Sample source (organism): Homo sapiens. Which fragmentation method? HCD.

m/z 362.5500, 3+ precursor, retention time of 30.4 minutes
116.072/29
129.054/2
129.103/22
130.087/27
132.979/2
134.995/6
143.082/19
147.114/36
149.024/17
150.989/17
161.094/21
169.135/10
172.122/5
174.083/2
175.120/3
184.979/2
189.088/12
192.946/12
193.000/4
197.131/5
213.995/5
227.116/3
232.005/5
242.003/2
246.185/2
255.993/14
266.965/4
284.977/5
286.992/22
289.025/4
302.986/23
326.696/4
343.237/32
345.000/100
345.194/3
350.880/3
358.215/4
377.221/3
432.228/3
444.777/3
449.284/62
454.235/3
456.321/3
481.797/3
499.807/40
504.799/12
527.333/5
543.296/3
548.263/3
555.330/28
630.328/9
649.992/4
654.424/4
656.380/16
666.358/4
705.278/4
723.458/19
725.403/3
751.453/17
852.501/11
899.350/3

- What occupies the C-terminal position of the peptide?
  Lysine [K].

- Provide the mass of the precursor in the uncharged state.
  Take the m/z, subtract 1.00728, multiply what remains by 3, and you get 1084.628 Da.

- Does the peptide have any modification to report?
  No.

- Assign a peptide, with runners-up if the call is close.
  STSRPTLPVK (99%)

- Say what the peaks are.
  y8²⁺ 449.28 | y9²⁺ 499.81 | y1 147.11 | y3 343.24 | y1-NH3 130.09 | y1-H2O 129.10 | a2 161.09 | b2 189.09 | b6 630.33 | y3²⁺ 172.12 | y6 654.42 | b7-H2O 725.40 | y4 456.32 | b4 432.23 | y2 246.19

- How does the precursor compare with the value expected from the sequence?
  The theoretical value, m/z 362.5486, yields a relative error of +3.8 ppm.